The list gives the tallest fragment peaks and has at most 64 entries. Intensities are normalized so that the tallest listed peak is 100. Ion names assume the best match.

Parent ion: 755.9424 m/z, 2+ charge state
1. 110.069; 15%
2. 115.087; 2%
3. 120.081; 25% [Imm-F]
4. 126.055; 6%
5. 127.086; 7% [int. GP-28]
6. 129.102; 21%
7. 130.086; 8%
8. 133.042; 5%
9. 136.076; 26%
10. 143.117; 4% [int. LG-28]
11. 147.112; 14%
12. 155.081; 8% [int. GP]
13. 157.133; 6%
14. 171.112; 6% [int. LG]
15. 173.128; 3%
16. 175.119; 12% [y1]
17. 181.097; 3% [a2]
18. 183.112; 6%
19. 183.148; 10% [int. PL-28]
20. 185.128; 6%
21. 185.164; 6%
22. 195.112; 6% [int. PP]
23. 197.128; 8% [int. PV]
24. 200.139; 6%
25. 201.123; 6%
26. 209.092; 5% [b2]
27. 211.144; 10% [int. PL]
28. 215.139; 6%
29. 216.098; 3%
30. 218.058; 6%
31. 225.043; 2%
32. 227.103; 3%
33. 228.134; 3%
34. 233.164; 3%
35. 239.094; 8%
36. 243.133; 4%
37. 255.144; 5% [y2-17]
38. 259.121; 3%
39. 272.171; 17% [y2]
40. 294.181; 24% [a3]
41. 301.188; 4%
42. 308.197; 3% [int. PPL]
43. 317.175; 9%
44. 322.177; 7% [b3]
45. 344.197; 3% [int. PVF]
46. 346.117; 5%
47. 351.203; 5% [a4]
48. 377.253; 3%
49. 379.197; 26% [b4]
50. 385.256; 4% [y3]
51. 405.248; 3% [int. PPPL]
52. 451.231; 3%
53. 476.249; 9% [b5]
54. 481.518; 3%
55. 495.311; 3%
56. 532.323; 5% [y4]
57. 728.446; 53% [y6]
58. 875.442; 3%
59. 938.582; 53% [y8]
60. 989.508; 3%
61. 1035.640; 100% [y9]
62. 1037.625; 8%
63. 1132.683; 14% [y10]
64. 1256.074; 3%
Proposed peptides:
1. [-17.0265]-QPLGPPPLPVFLPR (very strong)
Modified residues: cyclisation to pyroglutamate on the N-terminus | Formula: C75H115N17O16 | Precursor error: -0.3 ppm | Matched intensity: 66% | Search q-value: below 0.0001 | Neutral mass: 1509.870 Da

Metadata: Species: Schistosoma mansoni. Adult worms perfused from mice at 45 days, fixed in RNAlater, microdissected; sonicated, RapiGest denaturation, reduction/alkylation, trypsin digestion; nano-LC-MS/MS DDA on Q Exactive HF, Orbitrap Fusion (CID/HCD) or Q Exactive (geLC). Protease: trypsin.